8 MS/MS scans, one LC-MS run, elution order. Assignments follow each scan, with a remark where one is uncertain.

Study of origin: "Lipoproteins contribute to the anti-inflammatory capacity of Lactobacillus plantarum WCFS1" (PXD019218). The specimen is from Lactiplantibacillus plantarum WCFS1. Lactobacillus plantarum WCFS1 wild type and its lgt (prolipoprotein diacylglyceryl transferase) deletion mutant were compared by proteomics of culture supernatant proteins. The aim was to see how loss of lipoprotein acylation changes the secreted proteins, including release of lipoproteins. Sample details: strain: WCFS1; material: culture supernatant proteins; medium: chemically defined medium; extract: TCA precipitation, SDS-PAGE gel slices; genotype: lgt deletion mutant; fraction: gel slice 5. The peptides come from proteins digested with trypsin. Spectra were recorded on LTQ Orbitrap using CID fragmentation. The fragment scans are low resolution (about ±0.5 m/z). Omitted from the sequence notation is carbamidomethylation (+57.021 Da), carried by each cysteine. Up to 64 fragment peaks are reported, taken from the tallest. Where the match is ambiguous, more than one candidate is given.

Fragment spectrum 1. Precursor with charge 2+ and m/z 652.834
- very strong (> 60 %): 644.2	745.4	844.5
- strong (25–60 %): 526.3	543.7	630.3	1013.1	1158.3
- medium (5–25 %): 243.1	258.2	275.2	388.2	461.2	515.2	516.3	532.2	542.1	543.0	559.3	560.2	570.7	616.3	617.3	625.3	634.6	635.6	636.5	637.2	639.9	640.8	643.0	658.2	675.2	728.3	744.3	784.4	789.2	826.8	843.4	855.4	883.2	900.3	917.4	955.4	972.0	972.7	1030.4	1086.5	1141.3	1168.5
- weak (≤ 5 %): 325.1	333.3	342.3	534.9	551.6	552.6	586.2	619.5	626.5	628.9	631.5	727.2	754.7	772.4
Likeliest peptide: FANQVN(+0.98)NQIQK
Probability correct: 95%
Chemical formula: C56H89N17O19
Stretches of unproven order: F1-A2, N3-Q4, Q10-K11
Identified fragments:
258.2	y2-17
275.2	y2
388.2	y3
461.2	b4
516.3	y4
532.2	a5
543.7	y9^2
560.2	b5
630.3	y5
631.5	y5 iso1
658.2	b6-17
675.2	b6
728.3	y6-17
745.4	y6
772.4	b7-17
789.2	b7
844.5	y7
900.3	b8-17
917.4	b8
955.4	y8-17
1030.4	b9
1086.5	y9

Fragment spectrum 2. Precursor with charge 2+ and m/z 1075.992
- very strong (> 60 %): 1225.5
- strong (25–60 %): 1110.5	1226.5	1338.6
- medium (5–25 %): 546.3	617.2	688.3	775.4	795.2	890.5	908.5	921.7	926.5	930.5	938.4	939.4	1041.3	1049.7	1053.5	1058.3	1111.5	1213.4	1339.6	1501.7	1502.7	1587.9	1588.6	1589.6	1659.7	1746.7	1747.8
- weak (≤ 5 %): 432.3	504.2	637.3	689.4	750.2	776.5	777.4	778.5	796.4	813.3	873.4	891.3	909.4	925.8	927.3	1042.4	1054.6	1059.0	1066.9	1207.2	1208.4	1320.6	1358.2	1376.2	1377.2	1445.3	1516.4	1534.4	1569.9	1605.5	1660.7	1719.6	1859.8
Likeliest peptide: YQLSASYLN(+0.98)GDYSAANQER
Probability correct: 99%
Chemical formula: C92H135N25O35
Stretches of unproven order: Y1-Q2, A5-S6, A15-N16, Q17-R19
Identified fragments:
432.3	y3
546.3	y4 or b5-17
617.2	y5
688.3	y6
689.4	y6 iso1
775.4	y7
776.5	y7 iso1
795.2	b7-18 or y14^2
813.3	b7
908.5	b8-18
926.5	b8
927.3	b8 iso1
930.5	y17^2
938.4	y8
939.4	y8 iso1
1041.3	b9
1042.4	b9 iso1
1053.5	y9
1054.6	y9 iso1
1066.9	precursor-18^2
1110.5	y10
1111.5	y10 iso1
1208.4	y11-17
1213.4	b11
1225.5	y11
1226.5	y11 iso1
1320.6	y12-18
1338.6	y12
1339.6	y12 iso1
1501.7	y13
1502.7	y13 iso1
1588.6	y14 or b15-17
1659.7	y15
1660.7	y15 iso1
1719.6	b16
1746.7	y16
1747.8	y16 iso1
1859.8	y17

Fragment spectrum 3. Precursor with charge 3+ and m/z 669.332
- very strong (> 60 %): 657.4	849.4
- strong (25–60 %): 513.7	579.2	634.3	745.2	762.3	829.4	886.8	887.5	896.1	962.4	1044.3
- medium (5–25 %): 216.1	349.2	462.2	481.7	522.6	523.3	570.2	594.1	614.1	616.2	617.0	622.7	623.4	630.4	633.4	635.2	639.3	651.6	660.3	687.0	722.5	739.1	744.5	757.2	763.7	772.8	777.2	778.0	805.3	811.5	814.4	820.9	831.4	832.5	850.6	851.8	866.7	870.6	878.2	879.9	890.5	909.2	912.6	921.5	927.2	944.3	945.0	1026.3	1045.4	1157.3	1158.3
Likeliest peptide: SQYGSSFSTVLSQN(+0.98)GLTTK
Probability correct: 95%
Chemical formula: C86H136N22O33
Stretches of unproven order: S1-Q2, G4-F7, S8-V10, T18-K19
Identified fragments:
216.1	b2
349.2	y3
462.2	y4
481.7	y9^2
513.7	b10-18^2
570.2	b11-18^2
579.2	b11^2
616.2	y6-18 or y12-18^2
622.7	b12^2
634.3	y6
635.2	y6 iso1
687.0	b13^2
739.1	b7-18
744.5	b14^2
757.2	b7
762.3	y7
763.7	b15-18^2
772.8	b15^2
805.3	y16-18^2
814.4	y16^2
829.4	b16^2
831.4	y8-18
849.4	y8
879.9	b17^2
886.8	y17-18^2
896.1	y17^2
921.5	b18-18^2
962.4	y9
1044.3	b10
1045.4	b10 iso1

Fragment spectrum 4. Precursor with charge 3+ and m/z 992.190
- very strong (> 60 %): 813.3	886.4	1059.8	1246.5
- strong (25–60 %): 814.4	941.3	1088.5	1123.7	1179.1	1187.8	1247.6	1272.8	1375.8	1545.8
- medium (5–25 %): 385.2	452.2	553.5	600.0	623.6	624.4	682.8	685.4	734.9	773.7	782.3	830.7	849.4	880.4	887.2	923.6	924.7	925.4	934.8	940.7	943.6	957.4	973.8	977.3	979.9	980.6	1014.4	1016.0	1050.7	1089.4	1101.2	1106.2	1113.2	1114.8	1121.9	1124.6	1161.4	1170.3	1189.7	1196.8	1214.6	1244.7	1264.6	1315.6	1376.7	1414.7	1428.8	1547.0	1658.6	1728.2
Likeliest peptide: SNDLGLQKSGTLTIGLEGTFQPYSYRK with an M+1 precursor
Probability correct: 99%
Chemical formula: C132H209N35O43
Stretches of unproven order: S1-D3, G5-L6, G10-L12, G15-L16, P22-K27
Identified fragments:
600.0	b6
773.7	y13^2
813.3	y6
814.4	y6 iso1
880.4	y15^2
886.4	y24^3
941.3	y7
943.6	b19^2 or b9
957.4	y26-17^3
1016.0	y18^2
1059.8	y19^2
1088.5	y8
1089.4	y8 iso1
1123.7	y20^2
1187.8	y21^2
1189.7	y9
1214.6	b12
1246.5	y10
1247.6	y10 iso1
1272.8	y23^2
1315.6	b13
1375.8	y11
1376.7	y11 iso1
1428.8	b14
1545.8	y13
1547.0	y13 iso1
1658.6	y14

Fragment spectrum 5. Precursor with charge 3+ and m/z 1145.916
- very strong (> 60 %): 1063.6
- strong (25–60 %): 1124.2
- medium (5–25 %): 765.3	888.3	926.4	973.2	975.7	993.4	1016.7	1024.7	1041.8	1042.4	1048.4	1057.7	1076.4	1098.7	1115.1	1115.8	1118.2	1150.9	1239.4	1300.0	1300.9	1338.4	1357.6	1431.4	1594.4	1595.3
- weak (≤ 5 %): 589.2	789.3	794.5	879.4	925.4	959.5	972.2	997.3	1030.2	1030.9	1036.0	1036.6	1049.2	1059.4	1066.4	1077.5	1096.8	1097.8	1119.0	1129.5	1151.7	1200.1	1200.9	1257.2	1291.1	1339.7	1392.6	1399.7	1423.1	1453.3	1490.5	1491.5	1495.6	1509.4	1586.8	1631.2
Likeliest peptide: FVPTKFDSLVAGLDTNKFDVVM(+15.99)NNMSETAAR with an M+2 precursor
Probability correct: 75%
Other contenders: FVPTKFDSLVAGLDTN(+0.98)KFDVVM(+15.99)NNMSETAAR with an M+1 precursor, 20%
Identified fragments, assuming the first:
765.3	y7
879.4	y8
993.4	y9
1063.6	b29^3 or y29^3
1115.1	y20^2
1200.1	y22^2
1239.4	y11
1300.0	y24^2
1338.4	y12
1357.6	y25^2 or b13-18
1431.4	y26^2
1594.4	y29^2

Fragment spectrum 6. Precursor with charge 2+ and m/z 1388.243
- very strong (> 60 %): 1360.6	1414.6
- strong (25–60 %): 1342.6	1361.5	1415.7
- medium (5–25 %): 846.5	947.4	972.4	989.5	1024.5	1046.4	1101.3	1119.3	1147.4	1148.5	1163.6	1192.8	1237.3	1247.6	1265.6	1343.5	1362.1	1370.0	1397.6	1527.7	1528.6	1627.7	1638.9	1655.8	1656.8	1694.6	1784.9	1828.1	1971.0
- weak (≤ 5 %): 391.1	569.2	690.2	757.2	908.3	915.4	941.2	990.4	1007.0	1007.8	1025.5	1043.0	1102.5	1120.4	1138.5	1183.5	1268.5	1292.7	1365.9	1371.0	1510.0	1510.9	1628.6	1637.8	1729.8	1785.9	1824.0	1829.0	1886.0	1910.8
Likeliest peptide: ATEFIQGGWEKLPGLTVTNQNVPFK with an M+1 precursor
Probability correct: 99%
Chemical formula: C128H196N32O37
Stretches of unproven order: A1-E3, I5-Q6, P13-L15, N19-V22, P23-K25
Identified fragments:
391.1	y3
690.2	b6
846.5	y7
947.4	y8
972.4	b9-18
1043.0	y19^2
1046.4	y9
1101.3	b10-18
1119.3	b10
1120.4	b10 iso1
1147.4	y10
1148.5	y10 iso1
1163.6	y21^2
1237.3	y22^2
1247.6	b11
1342.6	b12-18
1360.6	b12
1361.5	b12 iso1
1397.6	y13-17
1414.6	y13
1415.7	y13 iso1
1527.7	y14
1528.6	y14 iso1
1627.7	b15
1628.6	b15 iso1
1637.8	y15-18
1638.9	y15-17
1655.8	y15
1656.8	y15 iso1
1784.9	y16
1785.9	y16 iso1
1910.8	b18-18
1971.0	y17

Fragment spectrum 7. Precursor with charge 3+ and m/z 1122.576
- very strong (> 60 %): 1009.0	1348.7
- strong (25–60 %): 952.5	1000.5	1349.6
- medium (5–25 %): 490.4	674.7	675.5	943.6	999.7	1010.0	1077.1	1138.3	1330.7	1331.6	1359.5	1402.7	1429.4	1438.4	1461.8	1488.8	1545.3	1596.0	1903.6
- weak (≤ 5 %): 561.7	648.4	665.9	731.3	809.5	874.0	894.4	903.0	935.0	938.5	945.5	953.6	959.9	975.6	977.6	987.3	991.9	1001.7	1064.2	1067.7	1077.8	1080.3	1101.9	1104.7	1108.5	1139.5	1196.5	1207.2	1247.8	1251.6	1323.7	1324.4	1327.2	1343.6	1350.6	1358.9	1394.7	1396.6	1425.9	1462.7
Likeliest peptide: WADM(+15.99)VAAEKQLMNDQGVIPIYQQASATLTR with an M+1 precursor
Probability correct: 75%
Other contenders: WADMVAAEKQLM(+15.99)NDQGVIPIYQQASATLTR with an M+1 precursor, 10%
Identified fragments, assuming the first:
490.4	y4
648.4	y6
674.7	y12^2
809.5	y15^2
903.0	b16^2
952.5	b17^2
975.6	y9
1009.0	b18^2
1251.6	y11
1323.7	b23^2
1330.7	y12-18
1348.7	y12
1349.6	y12 iso1
1359.5	b24^2
1402.7	b25^2
1429.4	b26-18^2
1438.4	b26^2
1461.8	y13
1462.7	y13 iso1
1488.8	b27^2
1545.3	b28^2 or y28-18^2
1596.0	b29^2
1903.6	b17

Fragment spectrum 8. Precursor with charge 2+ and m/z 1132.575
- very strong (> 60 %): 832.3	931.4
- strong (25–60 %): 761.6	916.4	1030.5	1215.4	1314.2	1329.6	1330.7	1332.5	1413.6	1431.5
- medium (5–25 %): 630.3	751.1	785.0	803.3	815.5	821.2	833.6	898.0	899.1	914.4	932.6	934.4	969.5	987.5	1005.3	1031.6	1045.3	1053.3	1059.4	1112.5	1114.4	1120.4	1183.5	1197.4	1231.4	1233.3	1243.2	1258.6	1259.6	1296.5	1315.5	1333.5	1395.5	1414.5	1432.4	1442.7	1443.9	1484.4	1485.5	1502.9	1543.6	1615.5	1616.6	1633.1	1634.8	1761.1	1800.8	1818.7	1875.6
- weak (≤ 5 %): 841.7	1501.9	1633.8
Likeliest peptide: SGETEDTTIADLVVAMNAGQIK with an M+1 precursor
Probability correct: 99%
Chemical formula: C94H159N25O37S
Stretches of unproven order: S1-T8, A15-M16, N17-A18, Q20-K22
Identified fragments:
630.3	y6
803.3	b8-18
821.2	b8
832.3	y8
914.4	y9-17
916.4	b9-18
931.4	y9
934.4	b9
1005.3	b10
1030.5	y10
1031.6	y10 iso1
1120.4	b11
1215.4	b12-18
1258.6	y12
1259.6	y12 iso1
1329.6	y13
1330.7	y13 iso1
1332.5	b13
1333.5	b13 iso1
1413.6	b14-18
1414.5	b14-18 iso1
1431.5	b14
1432.4	b14 iso1
1442.7	y14
1443.9	y14 iso1
1633.8	b16
1800.8	b18-18
1818.7	b18
1875.6	b19